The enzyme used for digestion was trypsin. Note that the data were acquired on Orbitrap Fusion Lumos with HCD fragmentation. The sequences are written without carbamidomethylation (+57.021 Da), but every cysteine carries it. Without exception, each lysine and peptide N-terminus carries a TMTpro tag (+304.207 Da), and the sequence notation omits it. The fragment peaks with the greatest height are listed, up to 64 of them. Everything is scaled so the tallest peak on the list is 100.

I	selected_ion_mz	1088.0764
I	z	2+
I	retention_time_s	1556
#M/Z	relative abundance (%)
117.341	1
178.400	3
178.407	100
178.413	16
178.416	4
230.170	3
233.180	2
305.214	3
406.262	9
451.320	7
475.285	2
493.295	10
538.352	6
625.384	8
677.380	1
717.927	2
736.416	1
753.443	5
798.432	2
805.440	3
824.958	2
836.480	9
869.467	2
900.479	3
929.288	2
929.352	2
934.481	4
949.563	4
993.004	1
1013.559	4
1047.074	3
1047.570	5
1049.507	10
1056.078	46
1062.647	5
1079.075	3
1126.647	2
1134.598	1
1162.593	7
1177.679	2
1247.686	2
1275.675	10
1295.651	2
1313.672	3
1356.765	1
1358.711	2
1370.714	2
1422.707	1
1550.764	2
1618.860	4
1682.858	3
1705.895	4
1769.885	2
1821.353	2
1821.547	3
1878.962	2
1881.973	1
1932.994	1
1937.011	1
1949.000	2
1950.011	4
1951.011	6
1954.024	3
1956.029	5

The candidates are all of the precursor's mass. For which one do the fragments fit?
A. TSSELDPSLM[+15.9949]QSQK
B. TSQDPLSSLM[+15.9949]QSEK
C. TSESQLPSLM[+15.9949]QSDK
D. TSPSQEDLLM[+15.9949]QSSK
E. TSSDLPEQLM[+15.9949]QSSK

Final answer: D, TSPSQEDLLM[+15.9949]QSSK. Matching the b and y ions to the spectrum gives 6 for A, 5 for B, 8 for C, 20 for D and 15 for E.

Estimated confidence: secure
Marked peaks: {"451.32": "y1", "538.35": "y2", "625.38": "y3", "753.44": "y4", "900.48": "y5", "1013.56": "y6", "1126.65": "y7", "1370.71": "y9", "1682.86": "y12", "1769.89": "y13", "406.26": "b1", "493.30": "b2", "677.38": "b4", "805.44": "b5", "934.48": "b6", "1049.51": "b7", "1162.59": "b8", "1275.68": "b9", "1422.71": "b10", "1550.76": "b11", "736.42": "y4-NH3", "836.48": "y5-CH4SO", "949.56": "y6-CH4SO", "1062.65": "y7-CH4SO", "1177.68": "y8-CH4SO", "1618.86": "y12-CH4SO", "1705.90": "y13-CH4SO", "475.29": "b2-H2O", "1358.71": "b10-CH4SO", "1134.60": "a8", "1247.69": "a9", "1056.08": "precursor-CH4SO^2+", "1079.08": "precursor-H2O^2+", "305.21": "cleaved tag"}